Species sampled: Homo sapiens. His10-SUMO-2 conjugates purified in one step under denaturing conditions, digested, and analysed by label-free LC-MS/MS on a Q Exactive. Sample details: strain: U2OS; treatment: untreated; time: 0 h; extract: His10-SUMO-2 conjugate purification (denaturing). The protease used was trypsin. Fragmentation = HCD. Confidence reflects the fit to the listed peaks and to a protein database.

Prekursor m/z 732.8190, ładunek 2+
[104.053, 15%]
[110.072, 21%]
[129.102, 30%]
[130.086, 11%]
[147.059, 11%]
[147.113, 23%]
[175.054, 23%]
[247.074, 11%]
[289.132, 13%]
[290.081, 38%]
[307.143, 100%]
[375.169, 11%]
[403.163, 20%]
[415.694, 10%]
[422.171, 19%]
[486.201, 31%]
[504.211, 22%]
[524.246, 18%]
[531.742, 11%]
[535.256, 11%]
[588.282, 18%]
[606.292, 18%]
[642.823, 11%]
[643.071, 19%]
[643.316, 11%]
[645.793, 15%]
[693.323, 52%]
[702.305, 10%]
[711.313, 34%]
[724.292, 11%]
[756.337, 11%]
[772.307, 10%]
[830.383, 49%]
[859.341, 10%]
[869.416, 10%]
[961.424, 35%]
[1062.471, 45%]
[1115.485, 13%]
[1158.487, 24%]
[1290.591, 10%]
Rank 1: (carb)-MDLTMHSALDC(cam)K - confident, 99%
Precursor mass error: +1.9 ppm
Intensity explained: 82%
Bond coverage: 11 of 11
From protein: Zinc finger protein 644 (ZNF644, Q9H582)
Residues: 1223-1234
Taxon: Homo sapiens
Precursor neutral mass: 1463.623 Da
Order taken from the database: none
Matched peaks:
y2	307.143
y6	693.323
y7	830.383
y9	1062.471
b2	290.081
y8	961.424
b4-H2O	486.201
y1-H2O	129.102
b10	1158.487
b1	175.054
y1	147.113
b4	504.211
Imm-H	110.072
b3	403.163
y3	422.171
y5	606.292
y10++	588.282
y11++	645.793
Imm-M	104.053
y2-H2O	289.132
a1	147.059
a3	375.169
y4	535.256
y9++	531.742
y1-NH3	130.086
y11	1290.591
y7++	415.694
b7	859.341
b6	772.307